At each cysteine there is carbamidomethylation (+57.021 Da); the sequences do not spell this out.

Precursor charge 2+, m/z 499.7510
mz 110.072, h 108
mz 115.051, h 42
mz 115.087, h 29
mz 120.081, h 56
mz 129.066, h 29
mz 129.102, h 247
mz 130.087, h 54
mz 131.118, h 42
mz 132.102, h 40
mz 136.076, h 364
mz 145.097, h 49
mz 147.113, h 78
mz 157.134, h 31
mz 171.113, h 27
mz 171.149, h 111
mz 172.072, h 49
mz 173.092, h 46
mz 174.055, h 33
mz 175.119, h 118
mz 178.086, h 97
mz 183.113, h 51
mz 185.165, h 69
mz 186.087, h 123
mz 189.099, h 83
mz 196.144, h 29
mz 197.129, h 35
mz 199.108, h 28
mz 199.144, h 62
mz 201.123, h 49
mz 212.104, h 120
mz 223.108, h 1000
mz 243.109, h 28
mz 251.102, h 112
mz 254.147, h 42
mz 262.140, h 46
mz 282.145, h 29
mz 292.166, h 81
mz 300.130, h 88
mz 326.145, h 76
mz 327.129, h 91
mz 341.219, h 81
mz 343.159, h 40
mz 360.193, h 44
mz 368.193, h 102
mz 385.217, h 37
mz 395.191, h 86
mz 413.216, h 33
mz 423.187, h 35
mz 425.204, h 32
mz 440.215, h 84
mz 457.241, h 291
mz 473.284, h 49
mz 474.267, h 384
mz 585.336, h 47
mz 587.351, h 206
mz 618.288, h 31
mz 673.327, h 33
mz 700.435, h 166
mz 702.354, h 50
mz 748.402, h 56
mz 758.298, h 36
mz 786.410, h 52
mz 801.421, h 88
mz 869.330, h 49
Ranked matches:
1. SYYKPNNL, very strong, 99%
PTMs: none | Elemental formula: C46H67N11O14 | Theoretical neutral mass: 997.4869 Da | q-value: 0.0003 | Residues whose order the peaks leave open: S1-Y2, P5-N7
Peak annotations:
223.11 a_2
136.08 imm. Y
457.24 y_4
251.10 b_2
440.22 y_4-NH3
326.15 internal PNN
748.40 y_6
585.34 y_5
343.16 y_3-NH3
132.10 y_1

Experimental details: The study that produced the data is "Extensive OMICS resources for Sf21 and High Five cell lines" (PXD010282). Organisms in this study: Spodoptera frugiperda and Trichoplusia ni. Experimental condition: strain: Sf21; material: cells; extract: tryptic peptides, high pH reversed-phase prefractionated; method: MaxQuant Andromeda peak list, HCD FTMS. enzyme=trypsin. Note that fragments of known charge are reported as if singly charged.